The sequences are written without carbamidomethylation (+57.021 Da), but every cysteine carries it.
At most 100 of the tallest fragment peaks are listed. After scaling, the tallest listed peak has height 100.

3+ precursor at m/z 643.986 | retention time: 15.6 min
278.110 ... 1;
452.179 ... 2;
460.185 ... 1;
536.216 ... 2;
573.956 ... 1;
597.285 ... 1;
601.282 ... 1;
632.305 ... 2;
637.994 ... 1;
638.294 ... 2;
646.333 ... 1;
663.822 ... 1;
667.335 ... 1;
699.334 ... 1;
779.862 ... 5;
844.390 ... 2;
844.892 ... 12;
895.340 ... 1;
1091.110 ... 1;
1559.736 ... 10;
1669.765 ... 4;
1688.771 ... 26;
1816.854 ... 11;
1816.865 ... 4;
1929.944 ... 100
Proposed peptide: IKEYADRVEGATYTEGK (fairly confident, 90%)
Modifications: none | Molecular formula: C84H132N22O30 | Calculated mass: 1928.9480 Da | Backbone bonds with an ion: 4 of 16
Fragment assignments:
* 597.29 = y5
* 1559.74 = y14
* 1688.77 = y15
* 844.89 = y15^2
* 1816.87 = y16
* 667.34 = b12^2
* 637.99 = prec-H2O^3
* 1929.94 = prec

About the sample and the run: Proteins were cut into peptides with trypsin.